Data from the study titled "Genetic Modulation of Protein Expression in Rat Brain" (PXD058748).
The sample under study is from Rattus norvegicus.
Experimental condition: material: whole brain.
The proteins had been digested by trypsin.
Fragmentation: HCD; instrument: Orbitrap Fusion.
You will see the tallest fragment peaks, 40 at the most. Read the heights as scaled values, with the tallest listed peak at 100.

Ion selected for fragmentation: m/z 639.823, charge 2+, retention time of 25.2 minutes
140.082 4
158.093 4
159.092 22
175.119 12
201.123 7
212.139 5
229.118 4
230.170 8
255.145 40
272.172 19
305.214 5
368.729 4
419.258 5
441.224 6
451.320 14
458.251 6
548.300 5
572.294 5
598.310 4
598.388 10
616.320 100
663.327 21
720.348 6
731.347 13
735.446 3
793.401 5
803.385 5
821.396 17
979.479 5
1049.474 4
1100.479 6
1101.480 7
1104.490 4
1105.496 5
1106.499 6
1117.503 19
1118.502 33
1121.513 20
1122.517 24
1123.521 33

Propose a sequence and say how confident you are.
1) [TMTpro]-NEDGTWPR [0.99]

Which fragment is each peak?
y1-NH3 158.093, immonium W 159.092, y1 175.119, y2-NH3 255.145, y2 272.172, tag ion 305.214, b1 419.258, y3-NH3 441.224, y3 458.251, b2 548.300, y5-H2O 598.310, y5 616.320, b3 663.327, b4 720.348, y6 731.347, a5 793.401, b5-H2O 803.385, b5 821.396